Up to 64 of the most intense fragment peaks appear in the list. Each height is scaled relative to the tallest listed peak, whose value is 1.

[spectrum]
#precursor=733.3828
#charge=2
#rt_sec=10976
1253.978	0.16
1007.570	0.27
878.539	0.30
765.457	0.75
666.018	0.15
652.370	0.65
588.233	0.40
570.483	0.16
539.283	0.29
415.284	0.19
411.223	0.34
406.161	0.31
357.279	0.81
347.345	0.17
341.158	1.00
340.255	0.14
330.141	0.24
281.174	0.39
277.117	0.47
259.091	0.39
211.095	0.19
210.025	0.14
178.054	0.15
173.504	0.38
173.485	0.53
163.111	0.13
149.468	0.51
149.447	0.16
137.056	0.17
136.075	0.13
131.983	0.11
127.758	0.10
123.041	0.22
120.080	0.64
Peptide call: [Gln->pyro-Glu]-QAFEEIILQYTK [0.99]
Mods: cyclisation to pyroglutamate on the N-terminus
Explained intensity: 39%
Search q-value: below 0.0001
Taxon: Mus musculus
Precursor neutral mass: 1464.751 Da
Ion assignments: [(411.22, "y3"), (539.28, "y4"), (652.37, "y5"), (765.46, "y6"), (878.54, "y7"), (1007.57, "y8"), (330.14, "b3"), (588.23, "b5"), (406.16, "internal FEE"), (120.08, "imm. F"), (136.08, "imm. Y")]

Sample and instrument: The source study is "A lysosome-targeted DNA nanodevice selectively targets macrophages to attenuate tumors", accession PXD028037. Species: Mus musculus. enzyme=trypsin. Setup: Orbitrap Fusion Lumos, HCD.